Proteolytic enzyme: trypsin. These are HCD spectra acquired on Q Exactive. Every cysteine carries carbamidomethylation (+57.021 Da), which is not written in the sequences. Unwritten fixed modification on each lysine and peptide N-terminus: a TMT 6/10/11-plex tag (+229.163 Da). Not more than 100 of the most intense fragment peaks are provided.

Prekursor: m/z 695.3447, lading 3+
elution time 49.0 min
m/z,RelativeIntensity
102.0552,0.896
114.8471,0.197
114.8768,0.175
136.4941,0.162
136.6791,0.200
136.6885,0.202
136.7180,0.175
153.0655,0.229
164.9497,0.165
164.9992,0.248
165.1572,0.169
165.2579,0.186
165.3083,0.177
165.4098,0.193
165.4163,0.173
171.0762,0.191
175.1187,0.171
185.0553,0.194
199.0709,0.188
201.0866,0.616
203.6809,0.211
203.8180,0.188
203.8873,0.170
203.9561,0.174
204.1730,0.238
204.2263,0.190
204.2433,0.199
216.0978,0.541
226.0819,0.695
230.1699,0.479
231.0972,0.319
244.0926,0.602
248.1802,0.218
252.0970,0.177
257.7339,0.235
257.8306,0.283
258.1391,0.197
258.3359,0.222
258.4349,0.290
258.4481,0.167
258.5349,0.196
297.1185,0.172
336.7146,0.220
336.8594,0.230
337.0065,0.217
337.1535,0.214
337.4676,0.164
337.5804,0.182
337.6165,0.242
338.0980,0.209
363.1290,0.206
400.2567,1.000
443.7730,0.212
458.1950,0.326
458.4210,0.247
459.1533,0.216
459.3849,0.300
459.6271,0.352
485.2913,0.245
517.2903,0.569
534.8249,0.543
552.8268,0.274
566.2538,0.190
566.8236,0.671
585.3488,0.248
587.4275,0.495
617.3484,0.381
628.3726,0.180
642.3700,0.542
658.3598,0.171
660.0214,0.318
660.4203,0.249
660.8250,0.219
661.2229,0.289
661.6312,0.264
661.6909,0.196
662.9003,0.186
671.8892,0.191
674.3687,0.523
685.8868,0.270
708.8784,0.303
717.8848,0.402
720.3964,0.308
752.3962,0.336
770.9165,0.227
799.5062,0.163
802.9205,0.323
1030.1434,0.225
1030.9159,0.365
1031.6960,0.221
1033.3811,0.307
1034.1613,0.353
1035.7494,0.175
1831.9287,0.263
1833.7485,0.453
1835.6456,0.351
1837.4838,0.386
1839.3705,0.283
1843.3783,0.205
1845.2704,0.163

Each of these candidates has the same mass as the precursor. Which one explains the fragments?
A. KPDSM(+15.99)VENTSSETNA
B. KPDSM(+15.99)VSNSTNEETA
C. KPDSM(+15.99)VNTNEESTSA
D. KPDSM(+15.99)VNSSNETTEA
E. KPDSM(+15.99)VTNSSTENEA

Answer: E

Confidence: firm
Annotated peaks: Imm-E 102.0552 | y_2-H2O 201.0866 | intact tag 230.1699 | b_3 2+ 400.2567 | b_4 2+ 443.7730 | b_5 2+ 517.2903 | b_6 2+ 566.8236 | b_1 587.4275 | b_7 2+ 617.3484 | b_8 2+ 674.3687 | b_9-H2O 2+ 708.8784 | b_9 2+ 717.8848 | b_10-H2O 2+ 752.3962 | b_3 799.5062 | b_11-H2O 2+ 802.9205